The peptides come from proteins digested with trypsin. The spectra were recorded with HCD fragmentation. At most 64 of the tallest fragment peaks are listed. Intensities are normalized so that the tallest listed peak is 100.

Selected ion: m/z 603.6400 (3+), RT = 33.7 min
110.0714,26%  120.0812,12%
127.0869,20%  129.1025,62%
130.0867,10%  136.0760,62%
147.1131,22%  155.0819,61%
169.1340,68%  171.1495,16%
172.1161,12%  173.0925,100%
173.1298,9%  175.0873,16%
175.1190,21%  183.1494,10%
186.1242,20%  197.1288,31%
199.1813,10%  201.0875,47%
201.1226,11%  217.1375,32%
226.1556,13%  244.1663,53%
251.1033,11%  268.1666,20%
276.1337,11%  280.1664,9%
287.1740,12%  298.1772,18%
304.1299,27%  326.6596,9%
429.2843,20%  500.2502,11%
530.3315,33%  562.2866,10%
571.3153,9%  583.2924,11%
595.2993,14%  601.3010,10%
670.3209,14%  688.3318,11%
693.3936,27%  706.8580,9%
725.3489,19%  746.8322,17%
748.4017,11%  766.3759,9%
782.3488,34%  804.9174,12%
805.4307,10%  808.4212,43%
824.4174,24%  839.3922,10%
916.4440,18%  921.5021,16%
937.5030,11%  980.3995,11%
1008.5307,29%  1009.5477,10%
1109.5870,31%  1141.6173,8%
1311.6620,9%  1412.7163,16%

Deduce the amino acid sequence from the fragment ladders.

With m/z 603.6400 and charge 3+, the precursor has a neutral mass of 1807.898 Da.

We read the y series from the C-terminus, starting from water plus a proton (19.018):
y1 147.1131: +128.0953 = K
y2 244.1663: +97.0532 = P
y4 429.2843: +185.1180 = a gap, perhaps G + K
y5 530.3315: +101.0472 = T
y6 693.3936: +163.0621 = Y
y7 808.4212: +115.0276 = D
y8 921.5021: +113.0809 = L/I
y9 1008.5307: +87.0286 = S
y10 1109.5870: +101.0563 = T
y 1311.6620: +202.0750 = a gap, perhaps A + M, or C + V, or D + S
y 1412.7163: +101.0543 = T
Gap between the last y ion and the whole peptide (MH+): 396.19 = a stretch of undetermined residues

Putting the steps together: <gap 396.19>T<gap 202.0750>TSLDYT<gap 185.1180>PK. This is not a full sequence. Each L may be isoleucine.

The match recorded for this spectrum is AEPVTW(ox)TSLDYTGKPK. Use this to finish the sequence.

AEPV weighs 396.201, for the gap of 396.19.
W(ox) weighs 202.074, for the gap of 202.0750.
GK weighs 185.116, for the gap of 185.1180.
Calculated mass 1807.899 Da; observed 1807.898 Da.

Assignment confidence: 90%
What each peak is: 129.1025 (y1-H2O), 130.0867 (y1-NH3), 136.0760 (Y immonium), 147.1131 (y1), 173.0925 (a2), 201.0875 (b2), 226.1556 (y2-H2O), 244.1663 (y2), 280.1664 (int PVT-H2O), 287.1740 (int TGK), 298.1772 (int PVT), 429.2843 (y4), 500.2502 (int PVTW(ox)), 530.3315 (y5), 601.3010 (int PVTW(ox)T), 688.3318 (int PVTW(ox)TS), 693.3936 (y6), 706.8580 (y12²⁺), 804.9174 (y14²⁺), 808.4212 (y7), 921.5021 (y8), 1008.5307 (y9), 1109.5870 (y10), 1311.6620 (y11), 1412.7163 (y12)